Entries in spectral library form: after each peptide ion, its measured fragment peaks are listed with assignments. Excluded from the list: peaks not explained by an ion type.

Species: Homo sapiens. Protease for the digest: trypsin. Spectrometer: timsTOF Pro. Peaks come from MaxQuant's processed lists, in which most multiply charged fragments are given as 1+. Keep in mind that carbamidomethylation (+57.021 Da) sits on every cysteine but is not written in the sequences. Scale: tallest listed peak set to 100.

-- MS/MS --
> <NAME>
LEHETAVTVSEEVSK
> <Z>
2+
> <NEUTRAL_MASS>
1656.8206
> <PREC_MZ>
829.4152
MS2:
380.199 <6> = b3
462.256 <6> = y4
509.232 <6> = b4
681.326 <8> = b6
708.357 <7> = y13 2+
777.401 <6> = y7
780.379 <2> = b7
878.462 <8> = y8
977.522 <3> = y9
1278.647 <5> = y12
1406.672 <3> = b13-H2O
1657.828 <100> = parent
ID confidence: firm

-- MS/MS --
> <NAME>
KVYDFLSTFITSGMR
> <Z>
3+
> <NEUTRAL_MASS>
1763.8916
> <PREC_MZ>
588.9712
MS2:
348.191 <4> = internal FLS
363.182 <7> = y3
391.233 <5> = b3
450.213 <32> = y4
488.252 <5> = b4-H2O
551.263 <100> = y5
653.330 <8> = b5
664.345 <60> = y6
748.415 <3> = b6-H2O
794.400 <4> = y7-NH3
811.417 <6> = y7
835.436 <17> = b7-H2O
853.443 <8> = b7
936.492 <23> = b8-H2O
954.503 <9> = b8
1083.571 <4> = b9-H2O
1197.638 <4> = b10-NH3
ID confidence: firm